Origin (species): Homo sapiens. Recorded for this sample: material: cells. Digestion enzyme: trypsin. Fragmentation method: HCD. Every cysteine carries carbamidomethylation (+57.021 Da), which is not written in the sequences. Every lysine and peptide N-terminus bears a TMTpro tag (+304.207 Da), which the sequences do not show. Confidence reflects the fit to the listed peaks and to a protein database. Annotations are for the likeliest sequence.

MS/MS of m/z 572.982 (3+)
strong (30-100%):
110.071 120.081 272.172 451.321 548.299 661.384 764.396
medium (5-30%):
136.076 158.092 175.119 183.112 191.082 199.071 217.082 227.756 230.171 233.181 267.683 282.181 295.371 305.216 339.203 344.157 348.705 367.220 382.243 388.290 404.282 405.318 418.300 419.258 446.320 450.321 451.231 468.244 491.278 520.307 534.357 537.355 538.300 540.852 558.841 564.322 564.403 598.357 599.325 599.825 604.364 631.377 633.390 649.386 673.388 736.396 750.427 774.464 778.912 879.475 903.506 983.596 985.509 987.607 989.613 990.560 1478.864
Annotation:
y1 +K: 451.321
y2 +M(+15.99): 598.357
b1 +N: 419.258
b2 +E: 548.299
b3 +L: 661.384
b4 +L: 774.464
b5 +E: 903.506
y2-CH4SO: 534.357
y4-CH4SO: 750.427
y5-CH4SO: 879.475
a2: 520.307
a3: 633.390
intact tag: 305.216
Sequence: NELLESEM(+15.99)K, almost certain, 99%
Modified residues: oxidation on M8 | Formula: C61[13C]14H127N13[15N]4O25S | Share of listed intensity explained: 40% | Backbone bonds with an ion: 7 of 8 | Observed mass: 1715.924 Da | Stretches of unproven order: S6-E7